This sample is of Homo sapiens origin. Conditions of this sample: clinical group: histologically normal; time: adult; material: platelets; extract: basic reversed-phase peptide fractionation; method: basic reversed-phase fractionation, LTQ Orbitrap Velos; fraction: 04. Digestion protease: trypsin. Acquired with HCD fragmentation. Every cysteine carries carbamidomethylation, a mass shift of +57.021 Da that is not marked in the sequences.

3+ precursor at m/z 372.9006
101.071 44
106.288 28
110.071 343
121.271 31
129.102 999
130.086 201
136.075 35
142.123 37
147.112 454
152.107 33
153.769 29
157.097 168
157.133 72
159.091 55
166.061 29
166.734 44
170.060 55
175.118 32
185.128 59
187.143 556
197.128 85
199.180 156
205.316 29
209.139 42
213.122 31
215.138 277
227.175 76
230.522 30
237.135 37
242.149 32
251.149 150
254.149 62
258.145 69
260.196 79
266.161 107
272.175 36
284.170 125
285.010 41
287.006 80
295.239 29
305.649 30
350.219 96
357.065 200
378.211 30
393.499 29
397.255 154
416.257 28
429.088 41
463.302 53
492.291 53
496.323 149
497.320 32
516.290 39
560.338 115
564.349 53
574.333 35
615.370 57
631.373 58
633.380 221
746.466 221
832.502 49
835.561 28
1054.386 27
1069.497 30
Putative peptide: [+43.0058]-LTLLHVLHK (99%)
PTMs: carbamylation on the N-terminus
Molecular formula: C52H89N15O12
Precursor mass error: -1.4 ppm
Bonds covered: 8 of 8
Observed mass: 1115.680 Da
Order not shown by the fragments: none
Labelled peaks:
m/z 110.071: imm. H
m/z 129.102: a1
m/z 130.086: y1-17
m/z 147.112: y1
m/z 157.097: b1
m/z 187.143: TL-28 internal
m/z 197.128: TL-18 internal
m/z 199.180: LL-28 internal
m/z 209.139: HV-28 internal
m/z 215.138: TL internal
m/z 227.175: LL internal
m/z 237.135: HV internal
m/z 251.149: LH internal
m/z 258.145: b2
m/z 266.161: y2-18
m/z 284.170: y2
m/z 350.219: LHV internal
m/z 397.255: y3
m/z 463.302: LLHV internal
m/z 496.323: y4
m/z 633.380: y5
m/z 746.466: y6